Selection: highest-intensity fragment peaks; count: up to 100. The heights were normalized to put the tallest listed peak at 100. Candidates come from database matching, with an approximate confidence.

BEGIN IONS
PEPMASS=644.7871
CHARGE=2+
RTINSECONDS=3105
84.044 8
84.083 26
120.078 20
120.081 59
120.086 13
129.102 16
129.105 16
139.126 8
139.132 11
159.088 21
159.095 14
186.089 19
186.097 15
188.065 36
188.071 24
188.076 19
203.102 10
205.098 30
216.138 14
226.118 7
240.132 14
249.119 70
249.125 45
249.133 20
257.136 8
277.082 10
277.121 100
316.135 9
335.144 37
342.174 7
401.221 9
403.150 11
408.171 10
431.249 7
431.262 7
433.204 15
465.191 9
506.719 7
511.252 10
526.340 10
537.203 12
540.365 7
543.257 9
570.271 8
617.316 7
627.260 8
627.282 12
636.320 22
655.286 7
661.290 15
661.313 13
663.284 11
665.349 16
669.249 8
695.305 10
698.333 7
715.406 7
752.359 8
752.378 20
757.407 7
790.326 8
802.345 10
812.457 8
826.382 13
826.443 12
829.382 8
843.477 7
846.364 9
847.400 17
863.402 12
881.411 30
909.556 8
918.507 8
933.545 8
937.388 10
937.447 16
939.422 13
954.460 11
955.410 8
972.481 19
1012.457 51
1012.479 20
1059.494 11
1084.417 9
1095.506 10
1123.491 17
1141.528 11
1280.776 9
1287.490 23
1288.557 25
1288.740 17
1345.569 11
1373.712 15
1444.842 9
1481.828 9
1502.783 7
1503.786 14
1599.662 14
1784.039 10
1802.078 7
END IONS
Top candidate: FEMESKGQWF
Reliability: 90%
Next best: none close
Elemental formula: C60H81N13O17S; Theoretical neutral mass: 1287.5594 Da; Mass error: +0.2 ppm; Explained intensity: 24%; Organism: Homo sapiens; Precursor neutral mass: 1287.560 Da; Residues whose order the peaks leave open: F1-E2, K6-W9
What each peak is: 277.12 b2; 120.08 immonium F; 1012.46 y8; 249.13 a2; 881.41 y7; 752.38 y6; 1123.49 b9; 665.35 y5; 863.40 y7-H2O; 537.20 b4; 84.04 immonium E-H2O

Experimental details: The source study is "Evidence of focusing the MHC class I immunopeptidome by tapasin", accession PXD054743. Taxonomy: Homo sapiens. Conditions of this sample: strain: LCL 721.220; material: B-lymphoblast cell line; genotype: HLA-B*44:02 with tapasin; extract: MHC class I immunoaffinity purified peptides, acid eluted; fraction: 5. Sample preparation did not include digestion with a protease. Spectra were acquired on TripleTOF 5600.